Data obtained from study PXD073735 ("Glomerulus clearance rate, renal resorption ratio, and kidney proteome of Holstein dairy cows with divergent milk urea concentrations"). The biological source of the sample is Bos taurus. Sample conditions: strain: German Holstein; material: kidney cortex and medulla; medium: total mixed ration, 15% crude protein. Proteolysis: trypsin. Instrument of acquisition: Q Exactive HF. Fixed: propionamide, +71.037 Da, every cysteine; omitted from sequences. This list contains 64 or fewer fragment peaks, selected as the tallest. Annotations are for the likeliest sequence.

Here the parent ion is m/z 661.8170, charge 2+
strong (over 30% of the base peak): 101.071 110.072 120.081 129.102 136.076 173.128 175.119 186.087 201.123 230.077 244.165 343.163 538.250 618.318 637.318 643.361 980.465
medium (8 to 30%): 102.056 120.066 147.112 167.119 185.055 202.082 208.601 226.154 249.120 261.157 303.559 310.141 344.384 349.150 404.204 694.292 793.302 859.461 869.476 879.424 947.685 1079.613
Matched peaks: 147.112: y1 +K; 310.141: y2 +M(+31.99); 538.250: y4 +DL; 637.318: y5 +V; 879.424: y7 +NQ; 980.465: y8 +T; 230.077: b2 +ND; 343.163: b3 +I; 129.102: y1-H2O; 202.082: a2; 101.071: immonium Q
Peptide: NDITNQVDLM(+31.99)K (0.90)
PTMs: dioxidation on M10
Elemental formula: C53H91N15O22S
Theoretical neutral mass: 1321.6184 Da
Explained intensity: 34%
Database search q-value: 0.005
Source protein: 2-Hydroxyacid oxidase 2 (HAO2, Q3ZBW2)
Protein positions: 167-177
Species: Bos taurus